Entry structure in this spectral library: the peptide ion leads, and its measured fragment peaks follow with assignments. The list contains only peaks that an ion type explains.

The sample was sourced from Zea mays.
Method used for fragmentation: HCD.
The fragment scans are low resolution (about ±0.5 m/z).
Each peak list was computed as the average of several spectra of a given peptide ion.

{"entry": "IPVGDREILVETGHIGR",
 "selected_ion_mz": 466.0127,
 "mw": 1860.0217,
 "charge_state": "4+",
 "m_z": [175.14,232.20,320.85,345.29,434.92,440.98,482.40,518.25,539.39,583.56,640.48,641.46,690.69,751.51,767.58,769.49,770.49,776.72,826.20,868.54,869.55,880.59,881.57,981.65],
 "ab": [209,397,360,481,120,293,264,459,716,205,999,229,127,200,401,800,336,618,380,333,141,495,234,112],
 "assignment": ["y1","y2","y6^2","y3","y8^2","b8^2","y4 or b5","y14^3","y5","y16^3","y6","y6 isotope","y12^2 or b13^2","y7-H2O","b7","y7","y7 isotope","y14^2","y15^2","y8","y8 isotope","b8","b8 isotope","y9"]}
Confidence: very high, 99%

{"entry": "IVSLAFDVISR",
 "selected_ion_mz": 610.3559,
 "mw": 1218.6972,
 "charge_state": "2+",
 "m_z": [175.08,185.20,213.22,262.18,272.21,282.20,358.34,375.36,385.38,395.33,474.35,475.35,589.44,590.37,736.47,737.50,807.53,808.53,920.56,921.64,989.57,1007.66,1008.60,1106.72,1107.74],
 "ab": [66,519,199,40,54,108,25,44,30,33,213,33,150,25,307,68,407,102,128,42,29,999,274,67,28],
 "assignment": ["y1","a2","b2","y2","a3","b3-H2O","y3-NH3","y3","a4","b4-H2O","y4","y4 isotope","y5","y5 isotope","y6","y6 isotope","y7","y7 isotope","y8","y8 isotope","y9-H2O","y9","y9 isotope","y10","y10 isotope"]}
Confidence: very high, 99%